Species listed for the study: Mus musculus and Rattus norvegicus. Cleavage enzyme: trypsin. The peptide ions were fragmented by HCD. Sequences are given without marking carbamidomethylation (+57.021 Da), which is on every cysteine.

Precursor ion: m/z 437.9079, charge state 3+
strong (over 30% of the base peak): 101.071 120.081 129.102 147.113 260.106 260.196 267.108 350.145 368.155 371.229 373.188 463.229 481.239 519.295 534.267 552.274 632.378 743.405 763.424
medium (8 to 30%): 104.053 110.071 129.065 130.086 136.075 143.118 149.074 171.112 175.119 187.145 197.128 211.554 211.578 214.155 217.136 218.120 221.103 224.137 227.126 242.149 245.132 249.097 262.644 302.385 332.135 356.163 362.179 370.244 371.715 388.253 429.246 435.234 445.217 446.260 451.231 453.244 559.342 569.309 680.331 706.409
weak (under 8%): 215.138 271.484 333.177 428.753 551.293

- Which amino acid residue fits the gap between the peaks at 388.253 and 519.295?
  Taking the difference yields 131.042, in agreement with methionine (M), residue mass 131.040.

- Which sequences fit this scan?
  EHTLAQLMQLK, high

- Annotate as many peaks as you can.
  * 101.07 = imm(Q)
* 104.05 = imm(M)
* 110.07 = imm(H)
* 129.10 = y1-H2O
* 130.09 = y1-NH3
* 147.11 = y1
* 187.15 = int. TL-CO
* 197.13 = int. TL-H2O
* 214.16 = int. QL-CO
* 215.14 = int. TL
* 217.14 = int. LM-CO
* 242.15 = int. QL
* 245.13 = int. LM
* 249.10 = b2-H2O
* 260.11 = int. MQ
* 260.20 = y2
* 267.11 = b2
* 350.15 = b3-H2O
* 368.16 = b3
* 370.24 = y3-H2O
* 371.23 = y3-NH3
* 373.19 = int. QLM
* 388.25 = y3
* 453.24 = a4
* 463.23 = b4-H2O
* 481.24 = b4
* 519.30 = y4
* 534.27 = b5-H2O
* 552.27 = b5
* 632.38 = y5
* 680.33 = b6
* 743.41 = y6-NH3
Probable co-eluting peptide: LGFLLGEK, 2+, precursor 438.76. Ions: b2 171.11, y3 333.18, y4 446.26, y5 559.34, y6 706.41, y7 763.42